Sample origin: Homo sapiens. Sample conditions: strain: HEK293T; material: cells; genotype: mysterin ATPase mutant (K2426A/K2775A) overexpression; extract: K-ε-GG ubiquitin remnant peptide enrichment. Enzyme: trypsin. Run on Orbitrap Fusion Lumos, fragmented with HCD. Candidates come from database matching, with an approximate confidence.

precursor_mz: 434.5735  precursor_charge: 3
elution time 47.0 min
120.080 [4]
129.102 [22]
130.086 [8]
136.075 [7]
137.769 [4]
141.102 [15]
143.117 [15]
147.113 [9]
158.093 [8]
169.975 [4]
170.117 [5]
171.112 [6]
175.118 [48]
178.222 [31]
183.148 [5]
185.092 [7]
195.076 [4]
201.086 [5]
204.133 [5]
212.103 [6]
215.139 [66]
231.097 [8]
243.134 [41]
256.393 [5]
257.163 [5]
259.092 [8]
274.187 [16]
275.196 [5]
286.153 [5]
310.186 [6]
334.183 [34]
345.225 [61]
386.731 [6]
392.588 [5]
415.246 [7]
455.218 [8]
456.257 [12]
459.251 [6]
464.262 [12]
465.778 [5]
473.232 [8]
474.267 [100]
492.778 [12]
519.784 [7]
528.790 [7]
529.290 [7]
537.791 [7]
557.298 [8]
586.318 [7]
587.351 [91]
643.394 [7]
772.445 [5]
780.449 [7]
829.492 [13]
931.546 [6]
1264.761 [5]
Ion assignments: int(AV-CO) (143.117); y_1-NH3+ (158.093); int(AV) (171.112); y_1+ (175.118); int(EA) (201.086); a_2+ (215.139); int(ET) (231.097); b_2+ (243.134); y_2-NH3+ (257.163); int(EE) (259.092); y_2+ (274.187); y_3+ (345.225); y_6++ (415.246); b_4-H2O+ (455.218); y_4-H2O+ (456.257); y_7++ (465.778); int(ETK[GG]) (473.232); y_4+ (474.267); int(ETK[GG]L) (586.318); y_5+ (587.351); y_6+ (829.492)
First choice: LEETK[GG]LEAVR
Reliability: 0.99
Runners-up: none
Mods: a diglycine remnant of ubiquitin on K5
Chemical formula: C55H96N16O20
Cleavages seen: 8 of 9
Protein's organism: Homo sapiens
Measured neutral mass: 1300.699 Da
Order not shown by the fragments: L1-E2